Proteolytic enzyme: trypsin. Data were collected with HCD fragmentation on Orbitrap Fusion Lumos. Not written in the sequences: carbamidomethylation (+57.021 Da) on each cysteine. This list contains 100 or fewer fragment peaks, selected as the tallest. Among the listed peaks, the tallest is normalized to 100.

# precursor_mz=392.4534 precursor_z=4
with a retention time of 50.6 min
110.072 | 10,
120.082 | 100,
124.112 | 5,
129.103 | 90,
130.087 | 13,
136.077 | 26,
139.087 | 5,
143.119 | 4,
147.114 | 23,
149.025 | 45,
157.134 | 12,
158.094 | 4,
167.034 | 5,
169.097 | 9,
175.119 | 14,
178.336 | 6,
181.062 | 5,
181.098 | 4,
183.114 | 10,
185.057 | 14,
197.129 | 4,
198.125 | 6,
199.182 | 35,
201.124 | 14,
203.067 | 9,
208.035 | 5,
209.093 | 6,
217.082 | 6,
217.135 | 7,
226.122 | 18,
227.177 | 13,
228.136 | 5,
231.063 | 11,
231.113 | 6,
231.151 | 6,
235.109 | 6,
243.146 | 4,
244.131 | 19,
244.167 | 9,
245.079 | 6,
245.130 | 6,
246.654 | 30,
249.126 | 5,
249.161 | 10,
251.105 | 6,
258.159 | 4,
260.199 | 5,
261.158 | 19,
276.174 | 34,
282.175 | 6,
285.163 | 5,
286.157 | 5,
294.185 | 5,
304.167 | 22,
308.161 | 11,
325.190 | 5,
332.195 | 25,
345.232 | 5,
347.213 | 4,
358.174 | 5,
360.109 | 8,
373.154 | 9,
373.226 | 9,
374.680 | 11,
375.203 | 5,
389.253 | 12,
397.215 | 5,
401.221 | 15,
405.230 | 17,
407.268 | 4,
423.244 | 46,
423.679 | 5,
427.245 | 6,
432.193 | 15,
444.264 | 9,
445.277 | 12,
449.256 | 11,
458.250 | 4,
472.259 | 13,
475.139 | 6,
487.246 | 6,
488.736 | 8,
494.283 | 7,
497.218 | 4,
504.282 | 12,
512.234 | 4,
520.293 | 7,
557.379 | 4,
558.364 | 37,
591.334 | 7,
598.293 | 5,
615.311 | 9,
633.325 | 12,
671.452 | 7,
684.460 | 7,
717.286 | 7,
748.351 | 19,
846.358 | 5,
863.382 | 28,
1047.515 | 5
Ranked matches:
#1 FKFPALDDEDKNK (0.99)
Mods: none
Share of listed intensity explained: 47%
Cleavages seen: 11 of 12
Order taken from the database: F1-K2
Fragment annotation: 147.11 y1+; 261.16 y2+; 389.25 y3+; 504.28 y4+; 633.33 y5+; 748.35 y6+; 374.68 y6++; 863.38 y7+; 432.19 y7++; 488.74 y8++; 1047.52 y9+; 276.17 b2+; 423.24 b3+; 520.29 b4+; 591.33 b5+; 129.10 y1-H2O+; 130.09 y1-NH3+; 243.15 y2-H2O+; 244.13 y2-NH3+; 615.31 y5-H2O+; 308.16 y5-H2O++; 846.36 y7-NH3+; 423.68 y7-NH3++; 258.16 b2-H2O+; 405.23 b3-H2O+; 401.22 b7-H2O++; 358.17 internal-DKN; 360.11 internal-DDE; 373.23 internal-KFP; 444.26 internal-KFPA; 120.08 imm(F)